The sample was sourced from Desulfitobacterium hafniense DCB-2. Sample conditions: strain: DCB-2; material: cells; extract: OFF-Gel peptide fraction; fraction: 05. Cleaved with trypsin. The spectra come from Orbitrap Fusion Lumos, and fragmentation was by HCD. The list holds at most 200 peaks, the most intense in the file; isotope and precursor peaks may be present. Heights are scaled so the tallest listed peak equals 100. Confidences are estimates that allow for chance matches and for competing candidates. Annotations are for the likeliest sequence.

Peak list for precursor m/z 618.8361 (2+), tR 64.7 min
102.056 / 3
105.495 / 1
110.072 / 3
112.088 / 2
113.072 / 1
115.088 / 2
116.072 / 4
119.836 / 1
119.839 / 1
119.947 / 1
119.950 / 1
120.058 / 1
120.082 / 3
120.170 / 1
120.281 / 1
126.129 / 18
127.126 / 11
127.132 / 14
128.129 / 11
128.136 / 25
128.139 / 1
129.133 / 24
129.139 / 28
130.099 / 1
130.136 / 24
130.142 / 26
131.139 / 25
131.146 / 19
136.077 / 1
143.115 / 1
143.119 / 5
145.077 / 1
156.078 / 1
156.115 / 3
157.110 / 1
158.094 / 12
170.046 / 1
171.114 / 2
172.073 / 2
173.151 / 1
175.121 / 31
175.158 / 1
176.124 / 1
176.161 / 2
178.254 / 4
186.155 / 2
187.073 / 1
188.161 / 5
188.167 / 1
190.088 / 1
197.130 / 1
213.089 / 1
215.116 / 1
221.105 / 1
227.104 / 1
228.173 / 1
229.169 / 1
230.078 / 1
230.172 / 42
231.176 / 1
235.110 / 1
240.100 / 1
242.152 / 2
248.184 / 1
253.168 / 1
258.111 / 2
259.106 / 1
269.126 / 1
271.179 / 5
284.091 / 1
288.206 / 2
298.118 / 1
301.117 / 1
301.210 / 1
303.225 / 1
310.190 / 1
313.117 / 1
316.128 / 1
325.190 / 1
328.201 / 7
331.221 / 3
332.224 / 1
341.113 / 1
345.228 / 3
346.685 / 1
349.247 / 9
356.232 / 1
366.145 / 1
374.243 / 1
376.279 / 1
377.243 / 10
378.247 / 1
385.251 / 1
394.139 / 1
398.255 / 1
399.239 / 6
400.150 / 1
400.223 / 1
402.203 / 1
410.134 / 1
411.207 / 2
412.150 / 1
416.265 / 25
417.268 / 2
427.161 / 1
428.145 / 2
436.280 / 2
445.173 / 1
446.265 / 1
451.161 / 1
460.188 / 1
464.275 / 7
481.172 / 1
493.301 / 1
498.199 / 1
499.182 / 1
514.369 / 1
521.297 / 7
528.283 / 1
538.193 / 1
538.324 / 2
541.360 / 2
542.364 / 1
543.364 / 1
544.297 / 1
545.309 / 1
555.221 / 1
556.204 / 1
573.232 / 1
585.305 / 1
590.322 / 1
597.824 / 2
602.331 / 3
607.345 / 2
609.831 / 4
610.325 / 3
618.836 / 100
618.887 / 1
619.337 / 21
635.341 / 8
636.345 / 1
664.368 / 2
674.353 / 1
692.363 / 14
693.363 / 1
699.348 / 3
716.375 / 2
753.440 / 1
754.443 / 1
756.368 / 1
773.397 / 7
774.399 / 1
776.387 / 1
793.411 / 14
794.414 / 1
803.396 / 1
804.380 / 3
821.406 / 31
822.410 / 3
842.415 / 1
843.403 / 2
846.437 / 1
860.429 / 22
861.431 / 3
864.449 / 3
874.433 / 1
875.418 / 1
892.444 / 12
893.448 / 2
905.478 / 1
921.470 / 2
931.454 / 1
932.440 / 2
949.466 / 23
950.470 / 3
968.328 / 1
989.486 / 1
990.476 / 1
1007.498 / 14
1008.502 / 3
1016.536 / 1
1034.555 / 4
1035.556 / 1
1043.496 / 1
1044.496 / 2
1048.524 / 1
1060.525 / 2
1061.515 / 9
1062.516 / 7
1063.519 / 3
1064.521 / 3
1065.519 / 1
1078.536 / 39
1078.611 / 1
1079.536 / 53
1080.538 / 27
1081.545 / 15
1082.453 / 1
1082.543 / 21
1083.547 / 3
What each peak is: 175.121 -> y1 +R, 288.206 -> y2 +L, 345.228 -> y3 +G, 416.265 -> y4 +A, 545.309 -> y5 +E, 602.331 -> y6 +G, 716.375 -> y7 +N, 773.397 -> y8 +G, 860.429 -> y9 +S, 377.243 -> b1 +(tmt)-F, 464.275 -> b2 +S, 521.297 -> b3 +G, 635.341 -> b4 +N, 692.363 -> b5 +G, 821.406 -> b6 +E, 892.444 -> b7 +A, 949.466 -> b8 +G, 157.110 -> y1-H2O, 158.094 -> y1-NH3, 271.179 -> y2-NH3, 328.201 -> y3-NH3, 398.255 -> y4-H2O, 399.239 -> y4-NH3, 528.283 -> y5-NH3, 585.305 -> y6-NH3, 699.348 -> y7-NH3, 756.368 -> y8-NH3, 842.415 -> y9-H2O, 843.403 -> y9-NH3, 446.265 -> b2-H2O, 674.353 -> b5-H2O, 803.396 -> b6-H2O, 804.380 -> b6-NH3, 874.433 -> b7-H2O, 875.418 -> b7-NH3, 931.454 -> b8-H2O, 932.440 -> b8-NH3, 349.247 -> a1, 436.280 -> a2, 493.301 -> a3, 607.345 -> a4, 664.368 -> a5, 793.411 -> a6, 864.449 -> a7, 921.470 -> a8, 609.831 -> prec-H2O²⁺, 610.325 -> prec-NH3²⁺, 618.836 -> prec²⁺, 143.119 -> internal GL-CO, 171.114 -> internal GL, 172.073 -> internal GN, 187.073 -> internal GE, 240.100 -> internal GEA-H2O, 242.152 -> internal AGL, 258.111 -> internal GEA, 259.106 -> internal SGN, 301.117 -> internal NGE, 316.128 -> internal SGNG, 102.056 -> E immonium, 112.088 -> R-NH3 immonium, 120.082 -> F immonium, 230.172 -> tag ion, 126.129 -> reporter ion, 127.126 -> reporter ion, 127.132 -> reporter ion, 128.129 -> reporter ion, 128.136 -> reporter ion, 128.139 -> reporter ion, 129.133 -> reporter ion, 129.139 -> reporter ion, 130.136 -> reporter ion, 130.142 -> reporter ion, 131.139 -> reporter ion, 131.146 -> reporter ion, 176.124 -> y1 isotope, 231.176 -> tag ion isotope, 378.247 -> b1 isotope, 417.268 -> y4 isotope, 619.337 -> prec²⁺ isotope, 636.345 -> b4 isotope, 693.363 -> b5 isotope, 774.399 -> y8 isotope, 794.414 -> a6 isotope, 822.410 -> b6 isotope, 861.431 -> y9 isotope, 893.448 -> b7 isotope, 950.470 -> b8 isotope
Best candidate: (tmt)-FSGNGEAGLR (near certain)
Chemical formula: C50[13C]4H86N15[15N]O17 | Mass error: +9.3 ppm | Matched intensity: 70% | Source protein: Chaperone protein DnaJ (dnaJ, B8FUN3) | Protein positions: 232-241 | Organism: Desulfitobacterium hafniense | Measured neutral mass: 1235.658 Da